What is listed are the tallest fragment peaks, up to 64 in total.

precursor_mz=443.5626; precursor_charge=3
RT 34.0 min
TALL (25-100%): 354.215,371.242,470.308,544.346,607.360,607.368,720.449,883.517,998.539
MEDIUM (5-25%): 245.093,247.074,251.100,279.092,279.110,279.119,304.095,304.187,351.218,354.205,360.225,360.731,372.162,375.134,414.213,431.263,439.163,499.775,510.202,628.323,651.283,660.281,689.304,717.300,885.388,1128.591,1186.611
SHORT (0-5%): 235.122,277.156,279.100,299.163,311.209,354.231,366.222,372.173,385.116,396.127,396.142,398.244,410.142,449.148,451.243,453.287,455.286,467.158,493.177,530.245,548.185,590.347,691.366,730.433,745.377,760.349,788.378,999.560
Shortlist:
1. AAGMDYLHVPVR (confidence 0.99)
PTMs: none | Monoisotopic mass: 1327.6707 Da | Precursor error: -3.5 ppm | Explained intensity: 61% | Bonds covered: 7 of 11 | Protein: Phosphatase (CCNA_00973, A0A0H3C6T6) | Location: 57-68 | Protein's organism: Caulobacter vibrioides | Order not shown by the fragments: G3-M4, P10-R12
Peak annotations: 371.242: y3, 470.308: y4, 607.368: y5, 304.187: y5++, 720.449: y6, 360.731: y6++, 883.517: y7, 998.539: y8, 499.775: y8++, 1186.611: y10, 354.215: y3-NH3, 453.287: y4-NH3, 590.347: y5-NH3, 247.074: internal-MD, 277.156: internal-YL, 279.100: internal-DY, 304.095: internal-GMD, 375.134: internal-AGMD, 414.213: internal-YLH, 467.158: internal-GMDY

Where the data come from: The biological material was derived from Caulobacter vibrioides NA1000. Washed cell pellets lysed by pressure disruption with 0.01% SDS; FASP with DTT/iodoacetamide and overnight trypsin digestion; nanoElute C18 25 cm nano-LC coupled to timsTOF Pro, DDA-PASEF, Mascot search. The sample: strain: NA1000; material: whole cells. Protein cleavage by trypsin. Analysis was carried out on timsTOF Pro.